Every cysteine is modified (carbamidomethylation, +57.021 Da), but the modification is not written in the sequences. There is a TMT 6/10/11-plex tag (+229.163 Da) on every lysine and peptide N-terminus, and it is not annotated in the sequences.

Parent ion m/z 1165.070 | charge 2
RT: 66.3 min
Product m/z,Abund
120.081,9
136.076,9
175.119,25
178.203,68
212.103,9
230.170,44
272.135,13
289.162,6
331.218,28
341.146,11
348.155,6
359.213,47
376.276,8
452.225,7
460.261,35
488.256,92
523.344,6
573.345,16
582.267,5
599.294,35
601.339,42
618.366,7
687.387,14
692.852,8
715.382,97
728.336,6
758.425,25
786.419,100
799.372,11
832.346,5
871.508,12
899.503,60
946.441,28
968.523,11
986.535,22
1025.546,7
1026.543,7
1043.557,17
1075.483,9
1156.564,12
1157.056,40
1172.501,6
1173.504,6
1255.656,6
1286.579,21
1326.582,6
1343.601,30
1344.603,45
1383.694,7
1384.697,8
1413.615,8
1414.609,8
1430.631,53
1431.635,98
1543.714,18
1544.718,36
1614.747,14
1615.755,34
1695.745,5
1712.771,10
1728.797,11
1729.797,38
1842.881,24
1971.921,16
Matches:
- EELNAISGPNEFAEFYNR | very strong
Calculated monoisotopic mass: 2328.1225 Da | Bonds covered: 16 of 17 | Source protein: Splicing factor 3A subunit 3 (Sf3a3, Q9D554) | Residues: 70-87 | Taxon: Mus musculus
Assignments:
b5 786.419
b4 715.382
b2 488.256
b6 899.503
y12 1430.631
b1 359.213
y11 13C 1344.603
cleaved tag 230.170
b3 601.339
y4 599.294
a2 460.261
y11 1343.601
a1 331.218
y7 946.441
y1 175.119
a5 758.425
b7 986.535
y10 1286.579
y13 1543.714
b8 1043.557
a3 573.345
a4 687.387
y14 1614.747
y2-17 272.135
a6 871.508
precursor-17^2 1156.564
b7-18 968.523
int PNE 341.146
y6 799.372
y15 1728.797
imm(Y) 136.076
y8 1075.483
imm(F) 120.081
int PN 212.103
b11 13C 1384.697
y12-17 13C 1414.609
y12-17 1413.615
y3 452.225
b8-18 13C 1026.543
b11 1383.694
b8-18 1025.546
y9-17 13C 1173.504
y5 728.336
y2 289.162
y11-17 1326.582
int EFA 348.155
y9-17 1172.501
y4-17 582.267

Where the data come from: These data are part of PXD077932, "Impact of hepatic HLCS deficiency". The sample was taken from Mus musculus. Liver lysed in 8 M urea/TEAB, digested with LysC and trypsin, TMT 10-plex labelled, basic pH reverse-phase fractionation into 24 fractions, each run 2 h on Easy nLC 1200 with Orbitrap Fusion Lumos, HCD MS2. Recorded for this sample: run type: fraction series; material: liver; genotype: Hlcs floxed; time: 24 h fasted; tmt mix: eGFP-injected control and iCre-injected Hlcs liver knockout; fraction: 17. The digestion used trypsin. The instrument was Orbitrap Fusion Lumos, and the fragmentation method was HCD.